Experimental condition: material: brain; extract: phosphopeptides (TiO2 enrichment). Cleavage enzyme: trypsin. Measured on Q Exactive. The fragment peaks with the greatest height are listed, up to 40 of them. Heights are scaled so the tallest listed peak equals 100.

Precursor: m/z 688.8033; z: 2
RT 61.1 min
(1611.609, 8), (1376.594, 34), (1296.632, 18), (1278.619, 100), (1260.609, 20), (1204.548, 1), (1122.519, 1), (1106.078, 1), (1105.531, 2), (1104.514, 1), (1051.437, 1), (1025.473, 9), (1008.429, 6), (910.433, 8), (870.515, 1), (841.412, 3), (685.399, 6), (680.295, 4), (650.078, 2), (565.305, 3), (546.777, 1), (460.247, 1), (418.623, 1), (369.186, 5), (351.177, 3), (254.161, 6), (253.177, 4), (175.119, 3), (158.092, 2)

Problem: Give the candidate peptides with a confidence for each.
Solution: RPDS(+79.97)FEGLGYR (confidence 99%)

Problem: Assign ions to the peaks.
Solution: 1376.594 precursor, 1025.473 y9-H3PO4, 910.433 y8-H3PO4, 254.161 b2, 1008.429 y8, 369.186 b3, 680.295 precursor-NH3²⁺, 841.412 y7, 565.305 y5, 175.119 y1, 351.177 b3-H2O, 158.092 y1-NH3, 1122.519 y10-H3PO4, 1104.514 b10-H3PO4

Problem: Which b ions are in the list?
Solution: b2 and b3.

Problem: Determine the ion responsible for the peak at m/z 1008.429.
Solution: The peak at m/z 1008.429 is the ion y8, which here means the last 8 residues (SFEGLGYR), charge 1+.